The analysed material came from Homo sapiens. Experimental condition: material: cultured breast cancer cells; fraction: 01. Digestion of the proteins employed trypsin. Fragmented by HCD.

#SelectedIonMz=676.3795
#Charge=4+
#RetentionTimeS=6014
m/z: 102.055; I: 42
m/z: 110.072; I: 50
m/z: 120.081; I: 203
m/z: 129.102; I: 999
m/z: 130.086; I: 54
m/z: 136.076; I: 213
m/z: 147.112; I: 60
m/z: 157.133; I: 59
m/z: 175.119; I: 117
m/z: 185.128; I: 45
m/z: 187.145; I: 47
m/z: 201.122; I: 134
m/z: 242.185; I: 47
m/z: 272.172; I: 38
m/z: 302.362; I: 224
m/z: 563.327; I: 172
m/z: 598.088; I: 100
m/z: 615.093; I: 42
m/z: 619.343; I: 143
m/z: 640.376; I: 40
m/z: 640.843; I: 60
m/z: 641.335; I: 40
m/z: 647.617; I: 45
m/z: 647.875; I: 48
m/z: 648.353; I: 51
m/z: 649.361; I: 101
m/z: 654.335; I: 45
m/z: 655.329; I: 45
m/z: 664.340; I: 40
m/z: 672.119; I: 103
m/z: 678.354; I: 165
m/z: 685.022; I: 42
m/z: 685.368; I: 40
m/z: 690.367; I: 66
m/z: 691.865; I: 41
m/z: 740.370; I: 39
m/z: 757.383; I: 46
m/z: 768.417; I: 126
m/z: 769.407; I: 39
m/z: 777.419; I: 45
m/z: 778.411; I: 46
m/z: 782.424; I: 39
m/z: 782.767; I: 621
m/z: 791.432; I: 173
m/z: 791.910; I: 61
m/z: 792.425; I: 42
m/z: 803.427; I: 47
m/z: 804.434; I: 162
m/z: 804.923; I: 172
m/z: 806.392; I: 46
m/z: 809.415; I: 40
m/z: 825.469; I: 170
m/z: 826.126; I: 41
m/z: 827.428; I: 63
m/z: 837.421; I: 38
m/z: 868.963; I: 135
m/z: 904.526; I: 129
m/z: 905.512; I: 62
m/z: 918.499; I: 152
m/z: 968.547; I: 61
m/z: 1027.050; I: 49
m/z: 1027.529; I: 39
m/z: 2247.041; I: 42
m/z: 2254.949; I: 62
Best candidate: DLKPSNIVVKSDC(+57.02)TLKILDFGLAR 0.99
Elemental formula: C120H204N32O36S | Matched intensity: 44% | Bonds covered: 13 of 23 | Measured neutral mass: 2701.489 Da | Order taken from the database: P4-N6, S11-K16, F20-A23
What each peak is: imm(F) (120.081), int. LA-CO (157.133), y_1 (175.119), int. LA (185.128), a_2 (201.122), int. LK (242.185), y_5 (563.327), y_23++++ (647.617), b_6 (655.329), prec-NH3++++ (672.119), y_6 (678.354), b_7 (768.417), y_21+++ (782.767), y_7 (791.432), y_14++ (804.923), y_22+++ (825.469), b_15-NH3++ (827.428), y_15++ (868.963), y_8 (904.526), y_16++ (918.499)